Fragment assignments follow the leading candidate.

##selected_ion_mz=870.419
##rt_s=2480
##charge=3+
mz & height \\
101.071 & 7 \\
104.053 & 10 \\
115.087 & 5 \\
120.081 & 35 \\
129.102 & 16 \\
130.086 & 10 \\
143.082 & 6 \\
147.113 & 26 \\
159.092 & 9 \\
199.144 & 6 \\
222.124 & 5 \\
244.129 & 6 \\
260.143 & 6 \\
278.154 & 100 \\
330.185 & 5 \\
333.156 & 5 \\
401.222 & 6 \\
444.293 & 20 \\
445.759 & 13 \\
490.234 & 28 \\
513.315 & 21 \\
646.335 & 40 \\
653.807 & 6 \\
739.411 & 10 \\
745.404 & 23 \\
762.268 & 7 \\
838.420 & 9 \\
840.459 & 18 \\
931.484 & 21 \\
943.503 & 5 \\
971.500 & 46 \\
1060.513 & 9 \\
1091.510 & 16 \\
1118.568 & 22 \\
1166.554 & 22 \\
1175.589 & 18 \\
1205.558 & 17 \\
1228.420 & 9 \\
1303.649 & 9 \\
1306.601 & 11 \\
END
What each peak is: {"147.113": "y1", "278.154": "y2", "490.234": "y4", "646.335": "y5", "745.404": "y6", "931.484": "y7", "1091.510": "y8", "1205.558": "y9", "1306.601": "y10", "653.807": "y10^2+", "143.082": "b2", "244.129": "b3", "513.315": "b5", "739.411": "b7", "840.459": "b8", "971.500": "b9", "1118.568": "b10", "1175.589": "b11", "1303.649": "b12", "1060.513": "b18^2+", "1166.554": "b20^2+", "129.102": "y1-18", "130.086": "y1-17", "260.143": "y2-18", "115.087": "a2", "943.503": "a9", "333.156": "int FGQ", "101.071": "Imm-Q", "104.053": "Imm-M", "120.081": "Imm-F", "159.092": "Imm-W"}
Putative peptide: AATLRPETMFGQTNC(cam)WVRPDMK
Probability correct: 0.99
Formula: C112H177N33O33S3
Explained intensity: 88%
Cleavages seen: 17 of 21
Protein: Leucine--tRNA ligase, cytoplasmic (LARS1, Q9P2J5)
Taxon: Homo sapiens
Stretches of unproven order: L4-R5, P6-E7, P19-D20

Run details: Species of origin: Homo sapiens. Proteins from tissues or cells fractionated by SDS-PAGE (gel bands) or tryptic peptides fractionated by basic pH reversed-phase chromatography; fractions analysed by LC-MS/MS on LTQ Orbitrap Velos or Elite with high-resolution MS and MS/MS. Recorded for this sample: clinical group: histologically normal; time: adult; material: monocytes; extract: basic reversed-phase peptide fractionation; method: basic reversed-phase fractionation, LTQ Orbitrap Velos; fraction: 01. Note that fragmentation was by HCD.